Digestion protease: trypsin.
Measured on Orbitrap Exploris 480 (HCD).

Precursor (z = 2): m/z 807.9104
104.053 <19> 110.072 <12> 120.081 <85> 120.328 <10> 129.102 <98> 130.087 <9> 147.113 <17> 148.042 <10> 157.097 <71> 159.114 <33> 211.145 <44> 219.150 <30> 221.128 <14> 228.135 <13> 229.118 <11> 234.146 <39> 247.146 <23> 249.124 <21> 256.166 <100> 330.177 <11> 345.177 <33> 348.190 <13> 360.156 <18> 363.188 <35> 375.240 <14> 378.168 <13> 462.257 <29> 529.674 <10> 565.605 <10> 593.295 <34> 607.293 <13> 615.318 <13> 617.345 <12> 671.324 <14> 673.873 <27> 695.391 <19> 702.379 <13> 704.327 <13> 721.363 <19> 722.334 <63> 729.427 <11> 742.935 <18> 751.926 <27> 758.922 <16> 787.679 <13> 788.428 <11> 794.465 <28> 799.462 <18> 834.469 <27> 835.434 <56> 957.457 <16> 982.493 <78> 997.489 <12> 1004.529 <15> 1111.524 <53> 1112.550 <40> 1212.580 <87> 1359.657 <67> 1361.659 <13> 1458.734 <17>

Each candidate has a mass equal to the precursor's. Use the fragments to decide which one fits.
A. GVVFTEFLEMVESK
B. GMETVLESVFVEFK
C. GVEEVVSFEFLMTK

A fits best.

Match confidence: 0.99
Annotated peaks: 104.053 Imm-M, 120.081 Imm-F, 129.102 a2, 130.087 y1-NH3, 147.113 y1, 157.097 b2, 219.150 int. VF-CO, 221.128 int. FT-CO, 229.118 int. VE, 234.146 y2, 247.146 int. VF, 249.124 int. FT, 256.166 b3, 345.177 y3-H2O, 348.190 int. VFT, 360.156 int. FTE-H2O, 363.188 y3, 378.168 int. FTE, 462.257 y4, 593.295 y5, 615.318 b6-H2O, 671.324 y11-H2O²⁺, 704.327 y6-H2O, 721.363 y12-NH3²⁺, 722.334 y6, 835.434 y7, 982.493 y8, 1004.529 b9-H2O, 1111.524 y9, 1212.580 y10, 1359.657 y11, 1458.734 y12